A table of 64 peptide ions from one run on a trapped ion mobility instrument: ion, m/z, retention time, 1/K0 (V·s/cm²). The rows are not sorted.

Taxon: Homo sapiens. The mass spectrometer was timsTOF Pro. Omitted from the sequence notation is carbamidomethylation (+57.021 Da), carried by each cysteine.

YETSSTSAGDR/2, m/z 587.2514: 11.6 min, 1/K0 0.882
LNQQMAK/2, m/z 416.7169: 4.9 min, 1/K0 0.804
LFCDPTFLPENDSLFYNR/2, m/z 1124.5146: 89.4 min, 1/K0 1.253
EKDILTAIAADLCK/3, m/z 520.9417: 79.3 min, 1/K0 0.850
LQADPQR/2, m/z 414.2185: 13.0 min, 1/K0 0.758
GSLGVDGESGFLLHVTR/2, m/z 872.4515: 64.8 min, 1/K0 1.162
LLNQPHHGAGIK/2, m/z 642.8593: 17.5 min, 1/K0 0.952
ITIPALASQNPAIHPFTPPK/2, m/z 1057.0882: 72.7 min, 1/K0 1.326
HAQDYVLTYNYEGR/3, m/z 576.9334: 44.6 min, 1/K0 0.881
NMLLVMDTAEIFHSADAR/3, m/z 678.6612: 85.2 min, 1/K0 0.948
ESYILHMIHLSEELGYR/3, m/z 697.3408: 84.5 min, 1/K0 0.900
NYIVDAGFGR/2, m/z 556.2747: 51.0 min, 1/K0 0.884
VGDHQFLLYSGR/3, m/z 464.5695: 46.2 min, 1/K0 0.788
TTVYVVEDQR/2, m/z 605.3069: 34.6 min, 1/K0 0.920
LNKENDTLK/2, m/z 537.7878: 4.7 min, 1/K0 0.867
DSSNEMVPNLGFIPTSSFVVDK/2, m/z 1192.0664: 97.1 min, 1/K0 1.267
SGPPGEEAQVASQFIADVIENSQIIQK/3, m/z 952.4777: 107.4 min, 1/K0 1.093
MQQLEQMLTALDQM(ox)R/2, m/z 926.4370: 82.6 min, 1/K0 1.140
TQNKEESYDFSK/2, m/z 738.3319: 21.8 min, 1/K0 0.981
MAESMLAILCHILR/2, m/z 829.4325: 100.5 min, 1/K0 1.138
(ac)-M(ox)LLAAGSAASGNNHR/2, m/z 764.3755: 43.7 min, 1/K0 1.041
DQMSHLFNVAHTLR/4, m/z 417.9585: 56.3 min, 1/K0 0.775
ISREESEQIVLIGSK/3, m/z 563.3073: 45.3 min, 1/K0 0.810
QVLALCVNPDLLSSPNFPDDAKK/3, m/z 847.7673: 80.9 min, 1/K0 1.059
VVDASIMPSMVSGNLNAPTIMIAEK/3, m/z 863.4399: 91.0 min, 1/K0 1.000
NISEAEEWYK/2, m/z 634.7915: 46.2 min, 1/K0 0.931
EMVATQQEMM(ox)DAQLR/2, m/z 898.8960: 46.1 min, 1/K0 1.095
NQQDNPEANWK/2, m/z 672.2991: 27.1 min, 1/K0 0.952
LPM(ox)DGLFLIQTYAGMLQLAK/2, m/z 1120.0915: 108.5 min, 1/K0 1.280
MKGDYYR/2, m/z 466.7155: 10.0 min, 1/K0 0.820
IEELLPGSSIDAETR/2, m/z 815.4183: 59.6 min, 1/K0 1.069
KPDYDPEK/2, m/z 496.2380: 11.2 min, 1/K0 0.858
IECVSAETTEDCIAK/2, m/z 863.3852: 41.4 min, 1/K0 1.081
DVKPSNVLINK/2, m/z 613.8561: 35.3 min, 1/K0 0.937
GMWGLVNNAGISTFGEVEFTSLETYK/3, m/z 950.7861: 103.3 min, 1/K0 1.112
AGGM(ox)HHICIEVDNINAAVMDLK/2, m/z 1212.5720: 66.1 min, 1/K0 1.282
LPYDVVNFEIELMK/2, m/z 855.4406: 98.3 min, 1/K0 1.084
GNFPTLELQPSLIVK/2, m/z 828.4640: 84.9 min, 1/K0 1.107
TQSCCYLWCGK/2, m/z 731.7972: 44.2 min, 1/K0 0.999
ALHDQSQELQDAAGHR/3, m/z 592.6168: 26.4 min, 1/K0 0.888
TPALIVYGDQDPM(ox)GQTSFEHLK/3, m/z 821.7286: 62.3 min, 1/K0 0.999
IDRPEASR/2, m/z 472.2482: 12.0 min, 1/K0 0.835
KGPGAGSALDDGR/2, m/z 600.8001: 16.7 min, 1/K0 0.927
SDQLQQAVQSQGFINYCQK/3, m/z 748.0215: 60.5 min, 1/K0 0.981
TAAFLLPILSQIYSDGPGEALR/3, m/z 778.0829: 108.5 min, 1/K0 0.937
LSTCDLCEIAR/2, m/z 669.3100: 51.6 min, 1/K0 0.960
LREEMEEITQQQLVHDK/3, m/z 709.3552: 45.4 min, 1/K0 0.951
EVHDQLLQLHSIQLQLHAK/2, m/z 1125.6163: 59.7 min, 1/K0 1.353
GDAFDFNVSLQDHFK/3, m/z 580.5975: 69.5 min, 1/K0 0.809
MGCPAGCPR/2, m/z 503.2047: 18.3 min, 1/K0 0.827
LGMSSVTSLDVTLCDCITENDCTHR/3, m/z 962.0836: 78.7 min, 1/K0 1.026
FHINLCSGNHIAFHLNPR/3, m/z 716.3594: 56.1 min, 1/K0 0.989
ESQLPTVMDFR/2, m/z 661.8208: 64.9 min, 1/K0 0.972
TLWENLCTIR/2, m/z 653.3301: 66.8 min, 1/K0 0.945
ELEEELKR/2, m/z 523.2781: 24.1 min, 1/K0 0.857
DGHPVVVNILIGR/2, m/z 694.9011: 64.6 min, 1/K0 1.022
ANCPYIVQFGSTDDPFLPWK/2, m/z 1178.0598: 97.6 min, 1/K0 1.282
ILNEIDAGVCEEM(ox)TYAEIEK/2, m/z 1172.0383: 69.4 min, 1/K0 1.257
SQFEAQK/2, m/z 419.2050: 5.8 min, 1/K0 0.759
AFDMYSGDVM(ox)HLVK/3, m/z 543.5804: 57.9 min, 1/K0 0.855
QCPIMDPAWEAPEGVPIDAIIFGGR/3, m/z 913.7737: 105.3 min, 1/K0 1.087
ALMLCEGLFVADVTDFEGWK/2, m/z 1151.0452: 105.9 min, 1/K0 1.244
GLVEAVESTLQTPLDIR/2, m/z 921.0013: 98.1 min, 1/K0 1.123
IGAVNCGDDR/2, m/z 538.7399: 20.0 min, 1/K0 0.850